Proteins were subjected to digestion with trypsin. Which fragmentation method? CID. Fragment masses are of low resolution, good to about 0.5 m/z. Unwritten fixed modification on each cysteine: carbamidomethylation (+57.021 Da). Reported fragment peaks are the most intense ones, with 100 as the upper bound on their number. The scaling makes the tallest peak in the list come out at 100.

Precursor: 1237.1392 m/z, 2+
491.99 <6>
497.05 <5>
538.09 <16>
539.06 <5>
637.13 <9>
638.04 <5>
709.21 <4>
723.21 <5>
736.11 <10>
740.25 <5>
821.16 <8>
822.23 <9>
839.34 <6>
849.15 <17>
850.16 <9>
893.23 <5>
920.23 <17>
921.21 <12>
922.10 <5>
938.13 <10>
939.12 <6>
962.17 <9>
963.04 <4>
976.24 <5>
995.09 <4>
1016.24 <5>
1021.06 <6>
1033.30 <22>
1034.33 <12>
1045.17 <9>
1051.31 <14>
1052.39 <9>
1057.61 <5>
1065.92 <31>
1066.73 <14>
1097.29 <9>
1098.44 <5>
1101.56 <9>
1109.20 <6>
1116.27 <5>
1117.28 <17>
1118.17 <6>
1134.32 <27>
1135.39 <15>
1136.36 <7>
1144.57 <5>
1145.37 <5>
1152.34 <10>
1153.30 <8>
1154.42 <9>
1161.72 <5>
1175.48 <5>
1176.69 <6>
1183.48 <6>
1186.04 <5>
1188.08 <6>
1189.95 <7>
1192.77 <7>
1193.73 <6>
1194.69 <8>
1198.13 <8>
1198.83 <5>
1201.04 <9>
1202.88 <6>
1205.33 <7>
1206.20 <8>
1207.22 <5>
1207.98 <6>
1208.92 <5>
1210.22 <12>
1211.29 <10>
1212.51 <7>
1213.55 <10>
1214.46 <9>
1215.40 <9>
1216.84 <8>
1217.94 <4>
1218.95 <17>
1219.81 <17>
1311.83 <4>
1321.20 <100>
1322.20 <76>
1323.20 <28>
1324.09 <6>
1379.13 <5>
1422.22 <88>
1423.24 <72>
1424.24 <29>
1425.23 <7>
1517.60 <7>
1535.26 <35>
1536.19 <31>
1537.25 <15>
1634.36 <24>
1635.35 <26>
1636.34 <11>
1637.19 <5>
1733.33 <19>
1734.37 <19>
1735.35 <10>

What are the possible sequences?
IASAPSNVVVLTPDNFQEVVMDK [confident, 99%]

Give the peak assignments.
491.99  y(4)
723.21  b(8)-NH3
821.16  b(9)-H2O
822.23  b(9)-NH3
920.23  b(10)-H2O
938.13  b(10)
939.12  b(10) M+1
995.09  y(8)
1033.30  b(11)-H2O
1034.33  b(11)-H2O M+1
1051.31  b(11)
1052.39  b(11) M+1
1065.92  y(19)^2+
1109.20  y(9)
1134.32  b(12)-H2O
1135.39  b(12)-H2O M+1
1152.34  b(12)
1153.30  b(12) M+1
1206.20  y(10)-H2O
1321.20  y(11)
1322.20  y(11) M+1
1422.22  y(12)
1423.24  y(12) M+1
1535.26  y(13)
1536.19  y(13) M+1
1634.36  y(14)
1635.35  y(14) M+1

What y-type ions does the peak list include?
y4, y8, y9, y11, y12, y13, y14 and y19.

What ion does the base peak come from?
m/z 1321.20 is due to y(11), that is, the last 11 residues (PDNFQEVVMDK), charge 1+.

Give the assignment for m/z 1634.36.
At m/z 1634.36 the ion is y(14), which denotes the last 14 residues (VLTPDNFQEVVMDK), charge 1+.